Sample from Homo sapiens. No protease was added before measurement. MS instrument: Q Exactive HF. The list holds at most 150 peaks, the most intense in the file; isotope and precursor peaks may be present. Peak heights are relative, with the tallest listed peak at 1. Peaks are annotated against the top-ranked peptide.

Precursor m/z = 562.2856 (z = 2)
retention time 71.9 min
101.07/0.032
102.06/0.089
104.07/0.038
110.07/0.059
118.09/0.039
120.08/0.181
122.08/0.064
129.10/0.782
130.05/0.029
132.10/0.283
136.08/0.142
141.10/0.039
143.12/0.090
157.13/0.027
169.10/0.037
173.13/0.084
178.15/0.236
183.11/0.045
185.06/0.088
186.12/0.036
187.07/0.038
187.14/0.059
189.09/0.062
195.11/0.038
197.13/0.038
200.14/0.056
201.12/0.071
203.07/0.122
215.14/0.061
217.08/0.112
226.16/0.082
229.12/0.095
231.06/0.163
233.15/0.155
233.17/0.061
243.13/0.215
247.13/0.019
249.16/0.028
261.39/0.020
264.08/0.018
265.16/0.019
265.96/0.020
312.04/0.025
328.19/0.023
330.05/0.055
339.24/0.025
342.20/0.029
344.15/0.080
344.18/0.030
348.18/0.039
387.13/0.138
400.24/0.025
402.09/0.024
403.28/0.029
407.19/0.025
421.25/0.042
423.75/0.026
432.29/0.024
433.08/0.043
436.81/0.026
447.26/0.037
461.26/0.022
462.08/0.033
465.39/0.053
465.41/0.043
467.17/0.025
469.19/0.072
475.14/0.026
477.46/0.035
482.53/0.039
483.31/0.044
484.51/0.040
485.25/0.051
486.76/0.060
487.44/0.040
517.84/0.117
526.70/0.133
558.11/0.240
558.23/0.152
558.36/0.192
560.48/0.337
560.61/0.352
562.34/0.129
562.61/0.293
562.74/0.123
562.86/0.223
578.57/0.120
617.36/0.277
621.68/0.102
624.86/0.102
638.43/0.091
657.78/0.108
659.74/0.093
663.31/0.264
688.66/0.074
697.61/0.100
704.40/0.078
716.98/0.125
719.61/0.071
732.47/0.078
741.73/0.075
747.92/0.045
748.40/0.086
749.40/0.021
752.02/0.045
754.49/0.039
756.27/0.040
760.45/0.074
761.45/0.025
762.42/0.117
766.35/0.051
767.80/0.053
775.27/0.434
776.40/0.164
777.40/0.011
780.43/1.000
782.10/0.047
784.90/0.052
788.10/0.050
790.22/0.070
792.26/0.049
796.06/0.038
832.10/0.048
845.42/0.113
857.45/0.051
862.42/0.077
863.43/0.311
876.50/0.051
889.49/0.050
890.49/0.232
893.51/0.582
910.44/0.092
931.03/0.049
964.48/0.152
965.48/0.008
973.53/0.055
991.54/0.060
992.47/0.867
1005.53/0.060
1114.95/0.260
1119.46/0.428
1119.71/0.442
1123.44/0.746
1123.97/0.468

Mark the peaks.
* 102.06 = immonium E
* 132.10 = y1
* 136.08 = immonium Y
* 203.07 = a2
* 231.06 = b2
* 243.13 = y2-H2O
* 344.15 = b3
* 348.18 = y3
* 447.26 = y7++
* 461.26 = y4
* 617.36 = y5
* 663.31 = b5
* 748.40 = a6
* 749.40 = a6 isotope
* 762.42 = y6-H2O
* 776.40 = b6
* 777.40 = b6 isotope
* 780.43 = y6
* 845.42 = b7-H2O
* 863.43 = b7
* 893.51 = y7
* 964.48 = a8
* 965.48 = a8 isotope
* 992.47 = b8

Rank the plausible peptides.
DDLYRISEL
ID confidence: high

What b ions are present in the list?
b2, b3, b5, b6, b7 and b8.

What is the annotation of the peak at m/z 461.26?
Assignment for m/z 461.26: y4, i.e. the last 4 residues (ISEL), charge 1+.